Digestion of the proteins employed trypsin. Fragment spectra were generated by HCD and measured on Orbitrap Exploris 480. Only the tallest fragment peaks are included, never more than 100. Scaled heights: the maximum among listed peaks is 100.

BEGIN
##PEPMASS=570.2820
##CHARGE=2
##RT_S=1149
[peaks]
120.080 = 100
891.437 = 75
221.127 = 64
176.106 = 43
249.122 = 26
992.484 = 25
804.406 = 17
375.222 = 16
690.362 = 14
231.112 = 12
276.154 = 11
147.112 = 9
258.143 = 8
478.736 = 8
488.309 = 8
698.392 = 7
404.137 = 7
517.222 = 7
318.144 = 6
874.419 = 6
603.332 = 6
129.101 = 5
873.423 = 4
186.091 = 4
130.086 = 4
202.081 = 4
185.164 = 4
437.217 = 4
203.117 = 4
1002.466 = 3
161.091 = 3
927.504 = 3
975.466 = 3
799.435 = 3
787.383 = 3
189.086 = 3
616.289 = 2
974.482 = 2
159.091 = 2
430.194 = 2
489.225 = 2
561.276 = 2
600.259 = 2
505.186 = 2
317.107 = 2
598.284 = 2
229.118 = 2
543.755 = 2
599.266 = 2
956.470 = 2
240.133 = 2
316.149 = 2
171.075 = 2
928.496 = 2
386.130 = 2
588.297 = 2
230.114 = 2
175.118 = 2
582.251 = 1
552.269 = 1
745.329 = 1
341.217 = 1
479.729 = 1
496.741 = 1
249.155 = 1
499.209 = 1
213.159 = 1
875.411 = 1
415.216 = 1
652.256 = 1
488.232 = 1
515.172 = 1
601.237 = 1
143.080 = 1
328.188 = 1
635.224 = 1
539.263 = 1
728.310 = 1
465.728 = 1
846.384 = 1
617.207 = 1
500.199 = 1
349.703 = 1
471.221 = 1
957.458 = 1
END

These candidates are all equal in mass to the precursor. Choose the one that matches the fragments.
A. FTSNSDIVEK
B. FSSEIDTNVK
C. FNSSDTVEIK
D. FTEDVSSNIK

A; FTSNSDIVEK. b and y ions that find a matching peak: 12 for A, 3 for B, 5 for C and 5 for D.

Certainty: 0.99
Peak identities: imm F = 120.080; y1-H2O+ = 129.101; y1-NH3+ = 130.086; y1+ = 147.112; internal-TS-CO = 161.091; internal-TS-H2O = 171.075; internal-IV-CO = 185.164; internal-TS = 189.086; internal-SN = 202.081; internal-IV = 213.159; a2+ = 221.127; internal-DI = 229.118; b2-H2O+ = 231.112; b2+ = 249.122; y2-H2O+ = 258.143; y2+ = 276.154; internal-SDI = 316.149; internal-NSD = 317.107; b3-H2O+ = 318.144; internal-DIV = 328.188; y3+ = 375.222; internal-SNSD = 404.137; internal-SDIV = 415.216; internal-NSDI = 430.194; y8-H2O++ = 437.217; y9-NH3++ = 488.232; y4+ = 488.309; y9++ = 496.741; precursor-H2O++ = 561.276; y5+ = 603.332; b6-NH3+ = 635.224; b6+ = 652.256; y6+ = 690.362; y7-NH3+ = 787.383; y7+ = 804.406; y8-H2O+ = 873.423; y8+ = 891.437; y9-H2O+ = 974.482; y9-NH3+ = 975.466; y9+ = 992.484